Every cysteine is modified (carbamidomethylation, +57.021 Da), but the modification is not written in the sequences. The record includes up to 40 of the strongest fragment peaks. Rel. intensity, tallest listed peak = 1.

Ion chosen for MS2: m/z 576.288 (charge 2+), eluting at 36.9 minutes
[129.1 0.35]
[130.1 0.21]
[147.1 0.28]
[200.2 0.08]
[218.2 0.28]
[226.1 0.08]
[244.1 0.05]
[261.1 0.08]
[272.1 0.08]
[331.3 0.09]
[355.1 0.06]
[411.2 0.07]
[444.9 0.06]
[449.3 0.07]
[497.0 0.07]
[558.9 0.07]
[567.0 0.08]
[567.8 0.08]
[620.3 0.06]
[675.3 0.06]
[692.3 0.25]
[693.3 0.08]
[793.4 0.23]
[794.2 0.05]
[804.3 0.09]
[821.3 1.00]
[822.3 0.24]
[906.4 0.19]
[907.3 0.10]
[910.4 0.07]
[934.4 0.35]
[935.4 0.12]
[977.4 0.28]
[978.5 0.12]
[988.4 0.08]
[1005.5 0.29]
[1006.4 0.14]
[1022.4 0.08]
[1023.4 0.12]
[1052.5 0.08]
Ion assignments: y1 147.1; y2 218.2; y7 620.3; y11 1023.4; b10 934.4; b11 1005.5; y1-H2O 129.1; y2-H2O 200.2; b11-NH3 988.4; a10 906.4; a11 977.4; b10 isotope 935.4
Interpretation: KTSQSSSNGGAK
Estimated probability: 0.85
Close rivals: RSSIFDDPSK (prob. 0.10)
The fragments do not clearly separate these candidates.
Monoisotopic mass: 1150.5578 Da
Measured neutral mass: 1150.561 Da

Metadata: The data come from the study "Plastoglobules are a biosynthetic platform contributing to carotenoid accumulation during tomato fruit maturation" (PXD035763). Sample: Solanum lycopersicum. Recorded for this sample: strain: Micro-Tom; material: fruit plastoglobules. The protein sample was treated with trypsin for digestion. Note that the instrument was Orbitrap Exploris 480. Fragments were measured at unit resolution, so match them within 0.5 m/z.